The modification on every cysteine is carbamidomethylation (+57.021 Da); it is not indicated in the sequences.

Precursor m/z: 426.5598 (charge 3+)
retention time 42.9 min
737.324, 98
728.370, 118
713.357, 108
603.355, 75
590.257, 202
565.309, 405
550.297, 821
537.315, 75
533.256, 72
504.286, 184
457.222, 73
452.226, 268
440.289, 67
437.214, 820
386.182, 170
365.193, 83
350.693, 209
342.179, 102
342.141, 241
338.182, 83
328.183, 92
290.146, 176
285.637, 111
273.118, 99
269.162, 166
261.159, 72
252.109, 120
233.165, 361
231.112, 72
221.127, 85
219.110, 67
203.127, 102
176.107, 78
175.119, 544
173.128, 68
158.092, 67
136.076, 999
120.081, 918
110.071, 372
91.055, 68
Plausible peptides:
1. TVHNLYLFDR - 99%
PTMs: none; Molecular formula: C59H88N16O16; Calculated mass: 1276.6564 Da; Matched intensity: 75%; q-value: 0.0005; Source protein: Trafficking protein particle complex subunit 1 (TRAPPC1, Q9Y5R8); Observed mass: 1276.658 Da; Order taken from the database: T1-H3
Annotated peaks:
imm. H 110.071
imm. F 120.081
imm. Y 136.076
y1-NH3 158.092
a2 173.128
y1 175.119
y3^2 219.110
internal-LF-CO 233.165
internal-HN 252.109
internal-LF 261.159
y2-NH3 273.118
y2 290.146
b3 338.182
internal-HNL 365.193
y3 437.214
b4 452.226
a5 537.315
y4 550.297
b5 565.309
y5 713.357
b6 728.370

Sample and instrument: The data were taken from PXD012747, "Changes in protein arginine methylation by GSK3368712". Source species: Homo sapiens. Proteolysis: trypsin. These are HCD spectra.